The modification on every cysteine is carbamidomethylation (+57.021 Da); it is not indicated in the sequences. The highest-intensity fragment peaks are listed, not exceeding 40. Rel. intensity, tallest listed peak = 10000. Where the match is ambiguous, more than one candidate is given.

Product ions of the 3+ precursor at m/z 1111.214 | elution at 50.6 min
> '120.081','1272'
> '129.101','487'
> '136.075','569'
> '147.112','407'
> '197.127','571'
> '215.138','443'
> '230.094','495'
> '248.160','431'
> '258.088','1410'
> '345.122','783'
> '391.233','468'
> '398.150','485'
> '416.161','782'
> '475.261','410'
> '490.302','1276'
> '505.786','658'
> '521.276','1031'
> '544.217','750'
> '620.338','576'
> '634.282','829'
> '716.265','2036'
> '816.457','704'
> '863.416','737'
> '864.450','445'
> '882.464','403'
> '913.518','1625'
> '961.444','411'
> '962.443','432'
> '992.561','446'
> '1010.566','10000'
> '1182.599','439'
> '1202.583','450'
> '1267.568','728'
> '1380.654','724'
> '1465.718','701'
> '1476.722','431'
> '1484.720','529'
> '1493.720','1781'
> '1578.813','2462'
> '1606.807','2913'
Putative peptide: EEYFQEVGRELLIPCSAQGDPPPVVSWTK [good, 90%]
PTMs: only the fixed ones | Calculated mass: 3330.6231 Da | Share of listed intensity explained: 83% | Bonds covered: 12 of 28
Marked peaks: 120.081 imm F; 129.101 y1-H2O; 136.075 imm Y; 147.112 y1; 197.127 int. PV; 230.094 int. PC-CO; 248.160 y2; 258.088 int. PC; 345.122 int. PCS; 391.233 int. PPPV; 416.161 int. PCSA; 490.302 int. PPPVV; 505.786 y9 2+; 521.276 y4; 544.217 int. PCSAQ; 620.338 y5; 634.282 b10 2+; 816.457 y7; 863.416 y16 2+; 913.518 y8; 992.561 y9-H2O; 1010.566 y9; 1182.599 y11; 1267.568 b10; 1380.654 b11; 1493.720 b12; 1578.813 a13; 1606.807 b13

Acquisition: Spectra were acquired by HCD fragmentation. The sample consists of synthetic peptides.